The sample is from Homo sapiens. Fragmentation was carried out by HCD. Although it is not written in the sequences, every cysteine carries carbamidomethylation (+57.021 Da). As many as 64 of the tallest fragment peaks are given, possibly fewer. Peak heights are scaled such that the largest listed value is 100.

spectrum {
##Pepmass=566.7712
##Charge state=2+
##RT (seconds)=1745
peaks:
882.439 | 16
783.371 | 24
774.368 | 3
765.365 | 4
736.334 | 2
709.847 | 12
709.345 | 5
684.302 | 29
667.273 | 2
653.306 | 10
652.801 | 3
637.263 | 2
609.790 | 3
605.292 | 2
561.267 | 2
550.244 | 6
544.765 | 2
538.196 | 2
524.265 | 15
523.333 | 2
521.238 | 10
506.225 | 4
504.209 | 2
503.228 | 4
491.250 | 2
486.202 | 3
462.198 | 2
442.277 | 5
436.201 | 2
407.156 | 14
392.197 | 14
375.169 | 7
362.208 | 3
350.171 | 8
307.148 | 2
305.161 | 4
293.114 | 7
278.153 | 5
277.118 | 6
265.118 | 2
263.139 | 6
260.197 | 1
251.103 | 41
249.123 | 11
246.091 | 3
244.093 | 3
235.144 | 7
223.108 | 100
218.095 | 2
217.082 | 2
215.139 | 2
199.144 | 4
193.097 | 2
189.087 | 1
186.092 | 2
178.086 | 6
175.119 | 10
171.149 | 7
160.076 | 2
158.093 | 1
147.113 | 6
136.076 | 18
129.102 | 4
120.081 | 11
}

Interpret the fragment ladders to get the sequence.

Neutral precursor mass: 1131.528 Da, from m/z 566.7712 at charge 2+.

With water plus a proton (19.018) as the starting point, the y ladder from the C-terminus reads:
y1 147.113: +128.095 = K
y2 278.153: +131.040 = M
y3 392.197: +114.044 = N
y4 521.238: +129.041 = E
y5 684.302: +163.064 = Y
y6 783.371: +99.069 = V
y7 882.439: +99.068 = V
Last y ion to whole peptide (MH+): 250.10 = a gap that may be S + Y (this step gives no order)

b series (read from the N-terminus; start 1.007, a proton):
b2 251.103: +250.096 = a gap that may be S + Y (this step gives no order)
b3 350.171: +99.068 = V

What the steps support is {250.096}VVYENMK; they leave the rest open.

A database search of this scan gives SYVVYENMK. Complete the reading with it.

250.096: SY, 250.095 by calculation
Calculated mass 1131.527 Da; observed 1131.528 Da.

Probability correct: 99%
Explained peaks:
129.10	y1-H2O+
136.08	immonium Y
147.11	y1+
171.15	internal VV-CO
199.14	internal VV
218.10	internal NM-CO
223.11	a2+
235.14	internal YV-CO
244.09	internal EN
246.09	internal NM
251.10	b2+
263.14	internal YV
265.12	internal YE-CO
278.15	y2+
293.11	internal YE
350.17	b3+
362.21	internal YVV
375.17	y3-NH3+
392.20	y3+
407.16	internal YEN
491.25	internal VVYE
503.23	y4-H2O+
504.21	y4-NH3+
506.23	internal VYEN
521.24	y4+
538.20	internal YENM
667.27	y5-NH3+
684.30	y5+
765.37	y6-H2O+
783.37	y6+
882.44	y7+